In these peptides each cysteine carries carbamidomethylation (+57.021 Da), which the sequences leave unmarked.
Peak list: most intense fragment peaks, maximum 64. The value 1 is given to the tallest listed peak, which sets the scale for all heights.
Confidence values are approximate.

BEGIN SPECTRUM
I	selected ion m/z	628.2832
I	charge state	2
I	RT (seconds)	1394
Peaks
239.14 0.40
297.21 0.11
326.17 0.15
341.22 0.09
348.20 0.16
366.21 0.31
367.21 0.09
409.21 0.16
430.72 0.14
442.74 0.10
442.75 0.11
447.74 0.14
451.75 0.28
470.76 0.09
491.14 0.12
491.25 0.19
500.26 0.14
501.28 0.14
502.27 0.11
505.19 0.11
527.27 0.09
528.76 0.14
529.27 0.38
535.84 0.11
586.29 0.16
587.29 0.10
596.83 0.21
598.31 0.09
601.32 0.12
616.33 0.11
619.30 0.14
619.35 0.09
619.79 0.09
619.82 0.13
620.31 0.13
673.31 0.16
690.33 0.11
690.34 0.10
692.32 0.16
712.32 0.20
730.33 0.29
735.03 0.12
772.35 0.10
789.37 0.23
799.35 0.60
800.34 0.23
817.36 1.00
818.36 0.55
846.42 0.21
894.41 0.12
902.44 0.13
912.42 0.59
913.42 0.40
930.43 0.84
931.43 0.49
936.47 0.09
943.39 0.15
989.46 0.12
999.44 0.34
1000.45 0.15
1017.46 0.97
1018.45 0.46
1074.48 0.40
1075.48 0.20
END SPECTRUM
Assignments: y2 +GY = 239.14, y3 +S = 326.17, b3 +DIH = 366.21, b4 +Y = 529.27, b5 +G = 586.29, b6 +S = 673.31, b7 +G = 730.33, b8 +S = 817.36, b9 +L = 930.43, b10 +S = 1017.46, b11 +G = 1074.48, b3-H2O = 348.20, b7-H2O = 712.32, b8-H2O = 799.35, b9-H2O = 912.42, b10-H2O = 999.44, a8 = 789.37, a9 = 902.44, a10 = 989.46, parent-H2O++ = 619.30, b3 M+1 = 367.21, b8-H2O M+1 = 800.34, b8 M+1 = 818.36, b9-H2O M+1 = 913.42, b9 M+1 = 931.43, b10-H2O M+1 = 1000.45, b10 M+1 = 1018.45, b11 M+1 = 1075.48
Proposed peptides:
  DIHYGSGSLSGY | 99%
Monoisotopic mass: 1254.5517 Da | Explained intensity: 69% | Cleavages seen: 9 of 11 | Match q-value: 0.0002 | Protein: Cathepsin D (CTSD, P07339) | Measured neutral mass: 1254.552 Da | Order not fixed by the main ion series: D1-H3

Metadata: organism=Homo sapiens. Retina homogenised, reduced/alkylated, in-solution digestion with trypsin, chymotrypsin or LysC+AspN; Evosep One C18 (30 samples/day), timsTOF Pro 2, positive mode dda-PASEF. Protein cleavage by chymotrypsin. What were the spectra measured on? timsTOF Pro 2. MS2 resolution: low (0.5 m/z tolerance).